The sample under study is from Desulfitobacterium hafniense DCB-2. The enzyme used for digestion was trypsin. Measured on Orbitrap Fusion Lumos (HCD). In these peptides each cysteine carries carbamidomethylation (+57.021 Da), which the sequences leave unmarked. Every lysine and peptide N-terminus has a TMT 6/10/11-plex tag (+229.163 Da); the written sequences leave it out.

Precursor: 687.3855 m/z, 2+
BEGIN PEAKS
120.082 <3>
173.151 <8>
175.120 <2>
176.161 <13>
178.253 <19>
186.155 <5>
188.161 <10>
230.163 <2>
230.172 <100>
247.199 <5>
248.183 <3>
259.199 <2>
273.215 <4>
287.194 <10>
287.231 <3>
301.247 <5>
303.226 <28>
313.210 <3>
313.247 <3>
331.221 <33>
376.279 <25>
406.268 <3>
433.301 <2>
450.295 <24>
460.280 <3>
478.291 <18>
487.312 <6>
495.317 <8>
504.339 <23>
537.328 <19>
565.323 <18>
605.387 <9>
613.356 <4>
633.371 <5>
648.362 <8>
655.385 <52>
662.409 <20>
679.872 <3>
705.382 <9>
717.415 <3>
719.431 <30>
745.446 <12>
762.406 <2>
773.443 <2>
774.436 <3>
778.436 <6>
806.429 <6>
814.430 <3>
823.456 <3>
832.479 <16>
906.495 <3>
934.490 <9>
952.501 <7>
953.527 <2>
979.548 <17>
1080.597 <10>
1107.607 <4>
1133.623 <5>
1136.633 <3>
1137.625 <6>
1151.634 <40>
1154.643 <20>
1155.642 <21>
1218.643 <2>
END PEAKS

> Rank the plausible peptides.
TFSM[Oxidation]GTQK
Certainty: high

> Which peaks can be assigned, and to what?
120.082 [F immonium] | 230.172 [cleaved tag] | 303.226 [a(1)] | 331.221 [b(1)] | 376.279 [y(1)] | 450.295 [a(2)] | 460.280 [b(2)-H2O] | 478.291 [b(2)] | 487.312 [y(2)-NH3] | 504.339 [y(2)] | 537.328 [a(3)] | 565.323 [b(3)] | 605.387 [y(3)] | 648.362 [b(4)-CH4SO] | 655.385 [parent-CH4SO++] | 662.409 [y(4)] | 705.382 [b(5)-CH4SO] | 745.446 [y(5)-CH4SO] | 806.429 [b(6)-CH4SO] | 832.479 [y(6)-CH4SO] | 934.490 [b(7)-CH4SO] | 979.548 [y(7)-CH4SO]

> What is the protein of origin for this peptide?
Probable butyrate:acetyl-CoA coenzyme A-transferase (Dhaf_2858, B8FXG2), residues 273 to 280.